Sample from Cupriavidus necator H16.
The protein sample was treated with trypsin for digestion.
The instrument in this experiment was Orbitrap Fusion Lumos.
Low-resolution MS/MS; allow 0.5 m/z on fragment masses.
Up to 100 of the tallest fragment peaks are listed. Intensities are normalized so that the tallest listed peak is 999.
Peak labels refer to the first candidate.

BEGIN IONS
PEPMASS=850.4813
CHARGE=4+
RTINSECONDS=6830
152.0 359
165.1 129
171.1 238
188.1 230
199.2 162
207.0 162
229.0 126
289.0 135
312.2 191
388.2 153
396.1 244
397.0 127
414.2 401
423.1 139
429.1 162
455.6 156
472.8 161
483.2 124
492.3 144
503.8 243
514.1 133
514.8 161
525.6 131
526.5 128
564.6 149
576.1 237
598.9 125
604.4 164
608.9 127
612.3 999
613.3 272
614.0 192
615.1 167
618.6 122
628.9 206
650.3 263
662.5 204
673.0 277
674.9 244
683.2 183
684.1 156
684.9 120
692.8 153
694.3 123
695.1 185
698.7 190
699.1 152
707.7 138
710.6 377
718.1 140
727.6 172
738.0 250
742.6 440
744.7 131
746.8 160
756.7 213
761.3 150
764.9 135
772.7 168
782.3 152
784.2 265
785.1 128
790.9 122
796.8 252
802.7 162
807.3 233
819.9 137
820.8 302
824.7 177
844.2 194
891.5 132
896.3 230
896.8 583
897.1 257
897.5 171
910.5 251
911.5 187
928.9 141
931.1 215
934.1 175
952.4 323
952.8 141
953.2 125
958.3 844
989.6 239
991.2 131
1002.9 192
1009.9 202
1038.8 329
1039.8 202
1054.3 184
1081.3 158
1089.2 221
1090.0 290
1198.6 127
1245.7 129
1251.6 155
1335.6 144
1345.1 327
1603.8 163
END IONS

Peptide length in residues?
A total of 33 residues.

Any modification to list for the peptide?
No, there is none to report.

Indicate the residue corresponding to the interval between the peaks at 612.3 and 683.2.
A residue mass of 71.0, that of alanine (A), matches the observed gap of 70.9.

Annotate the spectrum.
- y6, 612.3
- y7, 683.2
- y9, 910.5
- y12, 1251.6
- y21++, 1089.2
- y26+++, 896.8
- y28+++, 958.3
- b2, 199.2
- b4, 414.2
- b16, 1603.8
- b16++, 802.7
- y28-H2O+++, 952.4
- b4-H2O, 396.1
- b7-H2O, 694.3
- a2, 171.1
- y8 or y23-H2O+++, 782.3
- y6 13C, 613.3
- y9 13C, 911.5

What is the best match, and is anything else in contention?
VVNTLGQPIDGKGPINAKETDVIEKVAPGVIAR
Confidence: almost certain
Could also be: -